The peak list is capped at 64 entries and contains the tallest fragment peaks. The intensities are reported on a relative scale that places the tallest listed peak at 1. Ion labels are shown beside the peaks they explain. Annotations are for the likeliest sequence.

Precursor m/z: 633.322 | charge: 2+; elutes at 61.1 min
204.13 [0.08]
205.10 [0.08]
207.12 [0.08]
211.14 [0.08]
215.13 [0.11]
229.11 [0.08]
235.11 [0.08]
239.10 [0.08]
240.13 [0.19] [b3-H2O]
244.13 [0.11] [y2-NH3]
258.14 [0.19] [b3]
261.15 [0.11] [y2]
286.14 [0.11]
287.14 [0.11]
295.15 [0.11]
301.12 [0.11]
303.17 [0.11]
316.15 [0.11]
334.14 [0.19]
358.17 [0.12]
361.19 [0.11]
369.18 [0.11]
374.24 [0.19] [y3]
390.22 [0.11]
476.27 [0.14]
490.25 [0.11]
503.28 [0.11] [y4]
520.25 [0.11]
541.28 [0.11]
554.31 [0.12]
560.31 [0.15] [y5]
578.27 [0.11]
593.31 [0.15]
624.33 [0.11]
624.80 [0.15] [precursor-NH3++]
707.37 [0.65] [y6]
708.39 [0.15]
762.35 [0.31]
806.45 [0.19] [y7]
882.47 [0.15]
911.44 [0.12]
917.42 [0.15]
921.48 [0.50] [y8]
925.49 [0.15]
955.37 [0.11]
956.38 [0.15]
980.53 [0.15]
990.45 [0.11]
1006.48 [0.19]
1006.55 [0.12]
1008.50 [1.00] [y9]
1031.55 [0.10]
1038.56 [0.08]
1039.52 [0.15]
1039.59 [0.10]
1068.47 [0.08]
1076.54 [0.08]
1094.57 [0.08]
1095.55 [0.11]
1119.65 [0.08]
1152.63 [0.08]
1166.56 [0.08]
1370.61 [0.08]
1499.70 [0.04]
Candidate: GSLSDVFGEINK (0.99)
Modified residues: none
Chemical formula: C55H88N14O20
Backbone bonds with an ion: 8 of 11
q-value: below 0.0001
Residues whose order the peaks leave open: G1-L3, N11-K12

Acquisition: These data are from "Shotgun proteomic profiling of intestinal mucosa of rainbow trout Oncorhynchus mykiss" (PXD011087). This sample is of Oncorhynchus mykiss origin. Sample conditions: material: posterior intestinal mucosa; treatment: Yersinia ruckeri biotype 1 (CSF007-82) bath exposure; time: 3 days post exposure; extract: FASP tryptic digest. Digestion enzyme: trypsin. Data were collected on TripleTOF 5600.